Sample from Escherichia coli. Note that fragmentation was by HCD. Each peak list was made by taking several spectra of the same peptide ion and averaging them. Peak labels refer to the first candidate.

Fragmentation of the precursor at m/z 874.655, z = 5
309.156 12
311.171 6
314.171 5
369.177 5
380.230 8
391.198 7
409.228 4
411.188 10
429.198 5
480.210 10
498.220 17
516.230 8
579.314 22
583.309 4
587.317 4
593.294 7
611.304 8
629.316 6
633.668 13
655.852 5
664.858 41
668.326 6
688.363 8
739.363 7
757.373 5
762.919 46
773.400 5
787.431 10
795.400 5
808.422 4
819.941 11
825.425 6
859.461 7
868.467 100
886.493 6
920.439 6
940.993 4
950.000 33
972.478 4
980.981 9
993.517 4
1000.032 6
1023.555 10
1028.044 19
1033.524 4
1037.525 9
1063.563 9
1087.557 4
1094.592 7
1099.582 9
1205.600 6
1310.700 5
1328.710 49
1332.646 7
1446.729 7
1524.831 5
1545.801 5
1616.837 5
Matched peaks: 587.317 y5; 688.363 y6 +T; 787.431 y7 +V; 886.493 y8 +V; 1023.555 y9 +H; 1094.592 y10 +A; 1328.710 y12 +PH; 664.858 y12 2+; 1524.831 y14 +PV; 762.919 y14 2+; 819.941 y15 2+ +N; 868.467 y16 2+ +P; 579.314 y16 3+; 950.000 y17 2+ +Y; 633.668 y17 3+; 1028.044 y19 2+ +GV; 1063.563 y20 2+ +A; 1545.801 y30 2+; 314.171 b3 +EIA; 429.198 b4 +D; 516.230 b5 +S; 629.316 b6 +I; 757.373 b8 +GA; 920.439 b9 +Y; 1033.524 b10 +L; 980.981 b19 2+; 1037.525 b20 2+ +L; 1310.700 y12-H2O; 655.852 y12-H2O 2+; 859.461 y16-H2O 2+; 940.993 y17-H2O 2+; 411.188 b4-H2O; 498.220 b5-H2O; 611.304 b6-H2O; 668.326 b7-H2O; 739.363 b8-H2O; 309.156 internal-PNP; 311.171 internal-NPV; 391.198 internal-AGVY
Assignment: EIADSIGAYLFVDMAHVAGLVAAGVYPNPVPHAHVVTTTTHK - 0.99
Mods: none | Molecular formula: C199H306N52O57S | Monoisotopic mass: 4368.2365 Da | Cleavages seen: 23 of 41 | Protein match: Serine hydroxymethyltransferase (glyA, P0A825) | Residues: 188-229 | Protein's organism: Escherichia coli | Residues the ladder does not order: E1-A3, G7-A8, F11-V12, D13-G19, V21-A22, G24-V25, P29-V30, P31-H32, T38-K42